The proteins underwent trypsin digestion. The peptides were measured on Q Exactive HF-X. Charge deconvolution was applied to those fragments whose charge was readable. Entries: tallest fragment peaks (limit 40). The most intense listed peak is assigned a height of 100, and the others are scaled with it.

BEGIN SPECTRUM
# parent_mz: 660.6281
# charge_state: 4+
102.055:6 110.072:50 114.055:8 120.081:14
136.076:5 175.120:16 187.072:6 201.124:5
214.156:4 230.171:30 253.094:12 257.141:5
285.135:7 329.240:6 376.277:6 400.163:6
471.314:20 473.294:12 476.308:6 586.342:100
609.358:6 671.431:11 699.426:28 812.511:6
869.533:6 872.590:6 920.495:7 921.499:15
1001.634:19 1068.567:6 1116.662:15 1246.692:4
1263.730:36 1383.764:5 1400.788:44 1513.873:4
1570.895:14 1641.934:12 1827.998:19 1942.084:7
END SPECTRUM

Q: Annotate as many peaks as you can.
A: imm. E at 102.055, imm. H at 110.072, b1+ at 114.055, imm. F at 120.081, y1+ at 175.120, internal GE at 187.072, whole tag at 230.171, internal HF-CO at 257.141, internal HF at 285.135, internal HFD at 400.163, b2+ at 471.314, internal K[TMT6plex]D at 473.294, b3+ at 586.342, a4+ at 671.431, b4+ at 699.426, b5+ at 812.511, b6+ at 869.533, y5+ at 872.590, y6+ at 1001.634, y7+ at 1116.662, y8-NH3+ at 1246.692, y8+ at 1263.730, y9-NH3+ at 1383.764, y9+ at 1400.788, y10+ at 1513.873, y11+ at 1570.895, y12+ at 1641.934, y14+ at 1827.998

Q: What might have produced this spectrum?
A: [Acetyl]-AK[TMT6plex]DILGEAGLHFDELNK[TMT6plex]LR
ID confidence: 99%